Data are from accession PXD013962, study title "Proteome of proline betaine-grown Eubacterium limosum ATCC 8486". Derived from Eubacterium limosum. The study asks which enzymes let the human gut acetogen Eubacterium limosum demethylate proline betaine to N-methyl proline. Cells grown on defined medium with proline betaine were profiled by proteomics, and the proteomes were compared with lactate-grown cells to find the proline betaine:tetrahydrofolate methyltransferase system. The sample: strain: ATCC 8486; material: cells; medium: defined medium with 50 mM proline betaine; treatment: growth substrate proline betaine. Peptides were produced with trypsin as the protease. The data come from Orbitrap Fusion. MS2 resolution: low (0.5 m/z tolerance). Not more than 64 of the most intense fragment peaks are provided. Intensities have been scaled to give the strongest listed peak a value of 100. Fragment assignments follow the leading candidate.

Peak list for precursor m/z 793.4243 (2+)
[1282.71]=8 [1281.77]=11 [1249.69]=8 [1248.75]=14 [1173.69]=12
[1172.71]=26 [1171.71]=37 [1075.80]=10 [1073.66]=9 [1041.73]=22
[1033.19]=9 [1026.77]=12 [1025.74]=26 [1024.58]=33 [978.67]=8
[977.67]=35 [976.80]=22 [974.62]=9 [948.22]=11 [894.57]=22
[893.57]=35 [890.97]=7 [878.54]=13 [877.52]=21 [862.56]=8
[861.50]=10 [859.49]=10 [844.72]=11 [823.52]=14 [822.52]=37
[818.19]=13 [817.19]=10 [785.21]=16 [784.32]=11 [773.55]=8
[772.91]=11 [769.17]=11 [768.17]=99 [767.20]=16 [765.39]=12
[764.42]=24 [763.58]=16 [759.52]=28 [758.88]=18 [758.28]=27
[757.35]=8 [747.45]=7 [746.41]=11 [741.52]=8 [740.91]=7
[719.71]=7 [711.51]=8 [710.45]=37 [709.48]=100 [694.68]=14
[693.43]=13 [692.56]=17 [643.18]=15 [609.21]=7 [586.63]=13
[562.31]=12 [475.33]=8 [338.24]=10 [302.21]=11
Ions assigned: 475.33 y5, 709.48 y7, 822.52 y8, 893.57 y9, 1024.58 y10, 1171.71 y11, 586.63 y11++, 643.18 y12++, 692.56 y13++, 302.21 b3, 562.31 b5, 693.43 b6, 764.42 b7, 877.52 b8, 974.62 b9, 1281.77 b12, 740.91 y14-H2O++, 746.41 b7-H2O, 859.49 b8-H2O, 784.32 precursor-H2O++, 710.45 y7 13C, 765.39 b7 13C, 823.52 y8 13C, 878.54 b8 13C, 894.57 y9 13C, 1025.74 y10 13C, 1172.71 y11 13C, 1282.71 b12 13C
Leading candidate: SDVIFMALPHGIASK - 0.99
Modifications: none
Calculated monoisotopic mass: 1584.8334 Da
Precursor mass error: +0.4 ppm
Matched intensity: 52%
Protein's organism: Eubacterium limosum